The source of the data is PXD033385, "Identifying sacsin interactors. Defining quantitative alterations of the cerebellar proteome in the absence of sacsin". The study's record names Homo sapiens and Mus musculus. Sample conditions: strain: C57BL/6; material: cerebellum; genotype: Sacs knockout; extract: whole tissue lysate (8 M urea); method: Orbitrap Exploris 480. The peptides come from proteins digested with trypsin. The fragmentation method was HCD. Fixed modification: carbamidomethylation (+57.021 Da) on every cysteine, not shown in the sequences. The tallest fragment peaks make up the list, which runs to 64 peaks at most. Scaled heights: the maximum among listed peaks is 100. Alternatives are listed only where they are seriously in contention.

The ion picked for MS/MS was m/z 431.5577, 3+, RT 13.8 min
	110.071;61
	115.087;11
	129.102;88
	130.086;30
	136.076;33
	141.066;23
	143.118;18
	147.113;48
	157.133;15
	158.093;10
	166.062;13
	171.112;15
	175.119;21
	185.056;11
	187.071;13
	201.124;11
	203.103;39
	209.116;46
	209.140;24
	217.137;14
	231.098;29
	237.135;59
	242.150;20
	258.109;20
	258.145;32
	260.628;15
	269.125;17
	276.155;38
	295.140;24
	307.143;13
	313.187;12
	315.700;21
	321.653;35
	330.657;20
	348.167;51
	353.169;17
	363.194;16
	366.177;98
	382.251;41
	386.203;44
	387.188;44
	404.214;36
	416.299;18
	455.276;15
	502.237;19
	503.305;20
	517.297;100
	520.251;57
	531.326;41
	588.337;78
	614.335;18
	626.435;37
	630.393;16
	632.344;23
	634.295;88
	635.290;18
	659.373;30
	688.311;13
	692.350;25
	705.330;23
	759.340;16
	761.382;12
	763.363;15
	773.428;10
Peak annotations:
110.071	immonium H
129.102	y1-H2O
130.086	y1-NH3
147.113	y1
209.140	a2
237.135	b2
242.150	int IQ
258.109	int QE
258.145	y2-H2O
260.628	b5^2
269.125	int PGN
276.155	y2
313.187	int AIQ
348.167	b3-H2O
353.169	b7^2
366.177	b3
386.203	y3-H2O
387.188	y3-NH3
404.214	y3
502.237	b5-H2O
517.297	y4
520.251	b5
588.337	y5
634.295	b6
659.373	y6
688.311	b7-NH3
705.330	b7
759.340	b8-NH3
Plausible peptides:
  HVEPGNAAIQEK | 0.99
Mods: none
Molecular formula: C55H89N17O19
Explained intensity: 61%
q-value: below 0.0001
Source protein: Hydroxyacylglutathione hydrolase, mitochondrial (Hagh, Q99KB8)
Species: Mus musculus
Observed mass: 1291.651 Da
Order not shown by the fragments: H1-V2, P4-G5